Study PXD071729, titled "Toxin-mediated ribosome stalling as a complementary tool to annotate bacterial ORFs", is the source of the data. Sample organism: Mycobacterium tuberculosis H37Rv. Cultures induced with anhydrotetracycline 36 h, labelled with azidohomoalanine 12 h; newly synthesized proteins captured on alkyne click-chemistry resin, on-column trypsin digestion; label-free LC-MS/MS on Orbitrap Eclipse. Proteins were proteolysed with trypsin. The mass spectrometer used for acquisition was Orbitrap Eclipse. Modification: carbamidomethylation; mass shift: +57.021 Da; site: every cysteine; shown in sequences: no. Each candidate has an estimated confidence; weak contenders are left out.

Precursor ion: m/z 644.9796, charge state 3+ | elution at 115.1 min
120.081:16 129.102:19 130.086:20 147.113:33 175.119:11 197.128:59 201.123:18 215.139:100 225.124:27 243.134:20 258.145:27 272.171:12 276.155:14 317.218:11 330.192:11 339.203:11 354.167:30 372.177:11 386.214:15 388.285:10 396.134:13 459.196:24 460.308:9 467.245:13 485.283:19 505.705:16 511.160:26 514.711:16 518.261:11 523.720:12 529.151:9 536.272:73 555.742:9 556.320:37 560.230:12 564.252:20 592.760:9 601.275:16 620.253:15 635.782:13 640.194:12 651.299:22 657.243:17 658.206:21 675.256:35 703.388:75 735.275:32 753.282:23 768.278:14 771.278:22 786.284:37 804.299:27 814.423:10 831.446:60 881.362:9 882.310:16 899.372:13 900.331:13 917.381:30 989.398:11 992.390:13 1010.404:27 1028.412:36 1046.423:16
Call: EVGVDTGGCNIQFAVNPR
How sure: 0.99
Mods: only the fixed ones
Formula: C81H129N25O28S
Calculated monoisotopic mass: 1931.9160 Da
Precursor error: +0.5 ppm
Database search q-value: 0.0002
Source protein: Carbamoyl phosphate synthase large chain (carB, P9WPK3)
Protein positions: 279-296
Taxon: Mycobacterium tuberculosis
Neutral mass: 1931.917 Da
Assigned peaks: 703.39 y6+, 831.45 y7+, 556.32 y5+, 258.15 a3+, 485.28 y4+, 201.12 a2+, 120.08 imm F, 386.21 y3+, 272.17 y2+, 175.12 y1+, 989.40 b10+, 814.42 y7-NH3+